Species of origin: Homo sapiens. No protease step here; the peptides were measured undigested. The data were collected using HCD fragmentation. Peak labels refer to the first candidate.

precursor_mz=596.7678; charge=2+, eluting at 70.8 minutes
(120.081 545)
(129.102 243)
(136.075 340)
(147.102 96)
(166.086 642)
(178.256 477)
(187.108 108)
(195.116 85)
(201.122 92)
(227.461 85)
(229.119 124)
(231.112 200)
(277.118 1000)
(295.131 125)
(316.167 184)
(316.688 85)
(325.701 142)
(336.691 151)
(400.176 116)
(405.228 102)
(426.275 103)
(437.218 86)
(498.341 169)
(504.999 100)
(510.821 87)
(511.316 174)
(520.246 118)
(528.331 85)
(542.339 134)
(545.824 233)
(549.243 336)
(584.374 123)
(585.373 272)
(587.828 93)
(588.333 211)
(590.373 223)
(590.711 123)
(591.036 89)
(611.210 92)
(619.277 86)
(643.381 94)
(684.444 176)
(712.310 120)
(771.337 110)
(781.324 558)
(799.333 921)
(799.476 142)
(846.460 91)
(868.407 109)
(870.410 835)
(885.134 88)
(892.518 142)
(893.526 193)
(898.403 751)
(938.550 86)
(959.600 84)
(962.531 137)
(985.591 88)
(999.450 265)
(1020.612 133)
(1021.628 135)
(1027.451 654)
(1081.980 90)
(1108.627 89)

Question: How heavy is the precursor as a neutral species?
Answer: Applying (m/z − 1.00728) × 2 yields 1191.521 Da.

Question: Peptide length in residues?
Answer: Peptide length = 9 residues.

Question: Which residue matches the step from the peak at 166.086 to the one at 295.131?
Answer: A difference of 129.045 is observed; it matches glutamate (E), residue mass 129.043.

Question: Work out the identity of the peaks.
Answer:
166.086,y1+ +F
295.131,y2+ +E
549.243,b4+
712.310,b5+ +Y
799.333,b6+ +S
400.176,b6++
898.403,b7+ +V
1027.451,b8+ +E
277.118,y2-H2O+
781.324,b6-H2O+
870.410,a7+
999.450,a8+
187.108,SV internal
201.122,VE-CO internal
229.119,VE internal
120.081,immonium F
136.075,immonium Y

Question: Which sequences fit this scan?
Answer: NRYDYSVEF
Posterior probability: 99%

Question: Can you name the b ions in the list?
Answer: b4, b5, b6, b7 and b8.